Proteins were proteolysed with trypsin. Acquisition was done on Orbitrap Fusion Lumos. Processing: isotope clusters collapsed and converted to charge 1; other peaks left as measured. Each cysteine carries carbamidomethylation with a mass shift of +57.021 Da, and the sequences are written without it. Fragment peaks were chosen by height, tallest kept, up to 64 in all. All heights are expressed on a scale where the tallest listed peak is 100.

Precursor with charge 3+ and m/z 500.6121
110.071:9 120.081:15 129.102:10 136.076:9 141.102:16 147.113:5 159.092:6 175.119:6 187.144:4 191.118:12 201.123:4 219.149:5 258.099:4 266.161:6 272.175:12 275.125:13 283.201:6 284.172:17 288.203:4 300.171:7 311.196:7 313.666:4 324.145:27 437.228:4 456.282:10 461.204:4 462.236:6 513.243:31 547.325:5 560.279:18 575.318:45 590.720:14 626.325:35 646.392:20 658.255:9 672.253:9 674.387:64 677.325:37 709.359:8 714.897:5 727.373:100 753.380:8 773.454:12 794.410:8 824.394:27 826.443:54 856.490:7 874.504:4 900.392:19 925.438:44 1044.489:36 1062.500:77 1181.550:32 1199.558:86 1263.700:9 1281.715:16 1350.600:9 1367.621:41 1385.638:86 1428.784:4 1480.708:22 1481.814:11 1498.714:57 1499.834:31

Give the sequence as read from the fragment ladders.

The neutral mass calculated from the precursor m/z 500.6121 and charge 3+ is 1498.814 Da.

y series, C-terminal end first, starting from the mass of water plus a proton (19.018):
y1 147.113: +128.095 = K
y2 284.172: +137.059 = H
y4 513.243: +229.071 = a mass that would fit D + N
y5 626.325: +113.082 = L/I
y6 727.373: +101.048 = T
y7 826.443: +99.070 = V
y ion 1281.715: +455.272 = residues left unassigned
y ion 1428.784: +147.069 = F
The gap from the last y ion to the whole peptide (MH+) is 71.04, which corresponds to A

With a proton (1.007) as the starting point, the b ladder from the N-terminus reads:
b ion 462.236: +461.229 = residues left unassigned
b ion 575.318: +113.082 = L/I
b ion 674.387: +99.069 = V
b ion 773.454: +99.067 = V
b ion 874.504: +101.050 = T

Joining the ladders at b 462.236 and y 1281.715: 243.12 = a mass that would fit D + K, or R + S

These singly charged ions give only part of the sequence: AF[gap 243.12]LVVTL[gap 229.071]HK. Mass does not tell L from I, so L stands for either.

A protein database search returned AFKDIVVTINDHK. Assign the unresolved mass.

243.12 Da is KD, whose residues add up to 243.122.
229.071 Da is ND, whose residues add up to 229.070.
The whole peptide comes to 1498.814 Da, against 1498.814 measured.

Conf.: near certain
Peak labels: 727.373: y6, 674.387: b6, 826.443: y7, 575.318: b5, 626.325: y5, 513.243: y4, 646.392: a6, 284.172: y2, 1281.715: y11, 120.081: immonium F, 191.118: a2, 773.454: b7, 129.102: y1-H2O, 456.282: internal-KDIV, 1263.700: y11-H2O, 110.071: immonium H, 709.359: y6-H2O, 856.490: b8-H2O, 462.236: b4, 266.161: y2-H2O, 714.897: y12 2+, 547.325: a5, 147.113: y1, 1428.784: y12, 313.666: y5 2+, 874.504: b8